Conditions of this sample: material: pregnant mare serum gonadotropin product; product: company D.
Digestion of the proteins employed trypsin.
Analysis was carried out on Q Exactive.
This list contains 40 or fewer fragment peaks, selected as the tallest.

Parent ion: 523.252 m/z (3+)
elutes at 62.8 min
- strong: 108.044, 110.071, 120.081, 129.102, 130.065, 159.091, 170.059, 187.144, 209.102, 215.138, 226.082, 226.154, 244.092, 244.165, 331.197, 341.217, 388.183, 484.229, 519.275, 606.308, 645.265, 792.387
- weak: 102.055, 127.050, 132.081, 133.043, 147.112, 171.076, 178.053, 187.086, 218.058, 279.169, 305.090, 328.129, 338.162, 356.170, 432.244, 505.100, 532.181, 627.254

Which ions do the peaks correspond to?
147.112,y1 +K
244.165,y2 +P
331.197,y3 +S
432.244,y4 +T
519.275,y5 +S
606.308,y6 +S
792.387,y7 +W
215.138,b2 +TI
129.102,y1-H2O
226.154,y2-H2O
388.183,y7-NH3++
645.265,b7-H2O
187.144,a2
218.058,internal C[+57.0215]G
305.090,internal C[+57.0215]GS
133.043,Imm-C(cam)
159.091,Imm-W

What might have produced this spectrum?
TIC[+57.0215]GSSGIWSSTSPK - confident

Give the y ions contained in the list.
y1, y2, y3, y4, y5, y6 and y7.

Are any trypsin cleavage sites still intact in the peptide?
The peptide contains none.